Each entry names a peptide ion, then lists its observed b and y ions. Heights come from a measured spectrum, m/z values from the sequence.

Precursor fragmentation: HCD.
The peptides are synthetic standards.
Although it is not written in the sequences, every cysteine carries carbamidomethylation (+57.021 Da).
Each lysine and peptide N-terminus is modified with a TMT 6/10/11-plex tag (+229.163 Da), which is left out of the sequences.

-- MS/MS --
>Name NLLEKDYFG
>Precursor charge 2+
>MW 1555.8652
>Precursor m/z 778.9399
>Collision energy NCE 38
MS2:
{223.108, 2} y2,
{344.213, 41} b1,
{457.297, 29} b2,
{528.845, 10} b5(2+),
{570.381, 21} b3,
{586.358, 100} b6(2+),
{667.890, 19} b7(2+),
{699.424, 20} b4,
{741.424, 8} b8(2+),
{858.456, 11} y5,
{987.498, 8} y6,
{1100.583, 8} y7,
{1213.667, 6} y8

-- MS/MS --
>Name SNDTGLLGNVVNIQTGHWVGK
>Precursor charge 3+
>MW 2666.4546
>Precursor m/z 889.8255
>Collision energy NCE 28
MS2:
{317.202, 3} b1,
{376.276, 15} y1,
{428.256, 39} y5(2+),
{431.245, 3} b2,
{433.297, 94} y2,
{456.766, 21} y6(2+),
{507.290, 33} y7(2+),
{532.366, 88} y3,
{546.272, 48} b3,
{571.319, 18} y8(2+),
{627.861, 27} y9(2+),
{647.320, 6} b4,
{684.883, 48} y10(2+),
{704.341, 12} b5,
{718.445, 100} y4,
{734.417, 24} y11(2+),
{783.951, 12} y12(2+),
{817.425, 48} b6,
{840.973, 6} y13(2+),
{855.504, 33} y5,
{869.484, 30} y14(2+),
{912.525, 51} y6,
{926.026, 12} y15(2+),
{930.509, 42} b7,
{975.516, 61} b17(2+),
{987.531, 15} b8,
{1011.078, 6} y17(2+),
{1013.573, 42} y7,
{1061.602, 27} y18(2+),
{1068.555, 45} b18(2+),
{1101.574, 30} b9,
{1118.090, 36} b19(2+),
{1141.632, 36} y8,
{1146.600, 3} b20(2+),
{1200.642, 30} b10,
{1254.716, 9} y9,
{1299.711, 24} b11,
{1368.759, 21} y10,
{1413.754, 15} b12,
{1467.827, 6} y11,
{1526.838, 12} b13,
{1654.896, 6} b14,
{1812.965, 3} b16

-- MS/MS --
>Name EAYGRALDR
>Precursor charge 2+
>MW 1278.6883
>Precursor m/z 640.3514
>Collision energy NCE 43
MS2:
{175.119, 100} y1,
{290.146, 4} y2,
{359.213, 21} b1,
{403.230, 2} y3,
{403.722, 9} b5(2+),
{430.250, 18} b2,
{439.240, 4} b6(2+),
{461.249, 8} y8(2+),
{474.267, 7} y4,
{495.782, 4} b7(2+),
{553.296, 42} b8(2+),
{593.313, 11} b3,
{650.335, 7} b4,
{806.436, 5} b5,
{850.453, 2} y7,
{1105.584, 19} b8

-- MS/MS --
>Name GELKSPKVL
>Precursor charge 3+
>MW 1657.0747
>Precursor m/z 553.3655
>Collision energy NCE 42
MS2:
{132.102, 2} y1,
{231.170, 35} y2,
{287.192, 37} b1,
{343.244, 2} y4(2+),
{416.234, 100} b2,
{443.792, 33} b4(2+),
{487.308, 48} b5(2+),
{529.318, 36} b3,
{535.834, 4} b6(2+),
{565.389, 17} y6(2+),
{588.428, 10} y3,
{621.931, 40} y7(2+),
{685.481, 91} y4,
{686.452, 44} y8(2+),
{714.463, 7} b7(2+),
{772.513, 51} y5,
{886.576, 10} b4,
{1129.771, 2} y6

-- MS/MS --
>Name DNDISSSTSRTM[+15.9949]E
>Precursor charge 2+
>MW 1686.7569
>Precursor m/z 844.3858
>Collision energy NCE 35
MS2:
{148.060, 2} y1,
{295.096, 6} y2,
{345.197, 30} b1,
{396.144, 4} y3,
{459.240, 8} b2,
{574.267, 100} b3,
{639.277, 1} y5,
{646.818, 24} b10(2+),
{687.351, 20} b4,
{697.341, 8} b11(2+),
{740.324, 2} y6,
{770.859, 10} b12(2+),
{774.383, 12} b5,
{827.356, 2} y7,
{861.415, 9} b6,
{914.388, 2} y8,
{948.447, 8} b7,
{1001.420, 6} y9,
{1049.495, 5} b8,
{1114.505, 12} y10,
{1136.527, 7} b9,
{1343.574, 2} y12

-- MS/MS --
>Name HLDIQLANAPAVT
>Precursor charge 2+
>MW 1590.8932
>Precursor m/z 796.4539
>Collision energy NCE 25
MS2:
{219.134, 6} y2,
{367.229, 1} b1,
{387.224, 51} y4,
{458.261, 7} y5,
{475.287, 14} b6(2+),
{480.313, 1} b2,
{510.806, 16} b7(2+),
{567.827, 33} b8(2+),
{572.304, 1} y6,
{595.340, 6} b3,
{603.346, 100} b9(2+),
{643.341, 2} y7,
{651.872, 6} b10(2+),
{687.391, 15} b11(2+),
{708.424, 4} b4,
{736.925, 4} b12(2+),
{836.483, 5} b5,
{949.567, 5} b6,
{1020.604, 8} b7,
{1134.647, 9} b8,
{1205.684, 30} b9

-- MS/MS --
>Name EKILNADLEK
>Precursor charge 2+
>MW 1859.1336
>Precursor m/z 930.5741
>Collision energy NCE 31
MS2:
{359.213, 10} b1,
{376.276, 55} y1,
{505.318, 17} y2,
{618.402, 100} y3,
{621.877, 14} b7(2+),
{678.419, 3} b8(2+),
{716.471, 24} b2,
{733.429, 12} y4,
{742.940, 9} b9(2+),
{751.471, 37} y9(2+),
{804.466, 20} y5,
{829.555, 26} b3,
{918.509, 20} y6,
{942.639, 23} b4,
{1031.593, 26} y7,
{1056.682, 20} b5,
{1127.719, 11} b6,
{1144.677, 14} y8,
{1242.746, 86} b7,
{1355.830, 9} b8,
{1484.872, 23} b9

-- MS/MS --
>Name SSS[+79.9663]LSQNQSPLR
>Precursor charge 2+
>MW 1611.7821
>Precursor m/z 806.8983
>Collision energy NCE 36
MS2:
{175.119, 100} y1,
{317.202, 45} b1,
{385.256, 31} y3,
{404.234, 21} b2,
{472.288, 25} y4,
{600.346, 17} y5,
{714.389, 18} y6,
{929.480, 16} y8,
{1042.564, 16} y9

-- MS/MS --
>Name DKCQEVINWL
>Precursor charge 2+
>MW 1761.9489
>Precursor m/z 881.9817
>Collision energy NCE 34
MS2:
{318.181, 6} y2,
{345.197, 9} b1,
{560.297, 100} b5(2+),
{609.831, 79} b6(2+),
{644.377, 2} y5,
{666.373, 40} b7(2+),
{702.455, 2} b2,
{709.887, 3} y9(2+),
{723.395, 61} b8(2+),
{816.434, 5} b9(2+),
{862.486, 1} b3,
{990.544, 2} b4,
{1119.587, 12} b5,
{1218.655, 10} b6,
{1331.739, 5} b7,
{1445.782, 4} b8

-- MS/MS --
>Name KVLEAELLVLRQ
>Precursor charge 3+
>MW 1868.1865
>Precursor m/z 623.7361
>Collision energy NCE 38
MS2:
{147.076, 12} y1,
{294.218, 26} b1(2+),
{303.178, 6} y2,
{343.752, 38} b2(2+),
{400.294, 40} b3(2+),
{416.262, 10} y3,
{464.815, 61} b4(2+),
{500.334, 25} b5(2+),
{515.330, 16} y4,
{564.855, 96} b6(2+),
{587.428, 5} b1,
{621.397, 100} b7(2+),
{628.414, 23} y5,
{677.939, 52} b8(2+),
{686.497, 2} b2,
{727.473, 13} b9(2+),
{741.498, 18} y6,
{784.015, 4} b10(2+),
{799.581, 2} b3,
{870.541, 9} y7,
{928.623, 2} b4,
{941.578, 15} y8,
{999.660, 1} b5,
{1070.620, 12} y9,
{1128.703, 4} b6,
{1183.704, 9} y10,
{1241.787, 2} b7,
{1282.773, 5} y11